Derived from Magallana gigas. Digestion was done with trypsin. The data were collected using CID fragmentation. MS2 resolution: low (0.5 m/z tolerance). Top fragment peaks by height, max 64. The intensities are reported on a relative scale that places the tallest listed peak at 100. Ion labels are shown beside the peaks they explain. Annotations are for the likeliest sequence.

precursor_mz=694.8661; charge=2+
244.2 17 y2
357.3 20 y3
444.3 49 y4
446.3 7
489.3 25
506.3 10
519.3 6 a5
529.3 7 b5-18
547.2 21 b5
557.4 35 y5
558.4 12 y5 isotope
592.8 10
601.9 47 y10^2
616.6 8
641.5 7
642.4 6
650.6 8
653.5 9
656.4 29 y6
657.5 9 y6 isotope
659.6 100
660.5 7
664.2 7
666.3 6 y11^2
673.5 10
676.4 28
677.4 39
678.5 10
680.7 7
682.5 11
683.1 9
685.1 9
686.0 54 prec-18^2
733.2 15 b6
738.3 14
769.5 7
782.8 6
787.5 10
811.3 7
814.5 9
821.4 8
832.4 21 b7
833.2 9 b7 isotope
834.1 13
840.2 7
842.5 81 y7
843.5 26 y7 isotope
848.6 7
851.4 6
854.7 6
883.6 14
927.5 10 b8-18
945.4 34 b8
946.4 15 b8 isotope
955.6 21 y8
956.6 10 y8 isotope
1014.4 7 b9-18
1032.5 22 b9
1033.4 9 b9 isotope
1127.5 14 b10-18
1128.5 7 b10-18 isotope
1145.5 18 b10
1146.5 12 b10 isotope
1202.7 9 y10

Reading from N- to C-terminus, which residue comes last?
That is lysine (K).

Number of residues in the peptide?
The peptide has 12 residues.

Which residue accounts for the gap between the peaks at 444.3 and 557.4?
The separation is 113.1, consistent with leucine or isoleucine (L/I) at residue mass 113.1.

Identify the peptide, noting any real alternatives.
GESC(+57.02)IWVISLPK
Confidence: near certain, 99%

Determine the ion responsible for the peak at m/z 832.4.
m/z 832.4 represents b7, namely the first 7 residues (GESCIWV), charge 1+.

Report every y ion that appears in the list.
y2, y3, y4, y5, y6, y7, y8, y10 and y11.

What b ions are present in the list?
b5, b6, b7, b8, b9 and b10.

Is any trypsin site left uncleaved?
Missed cleavages: none.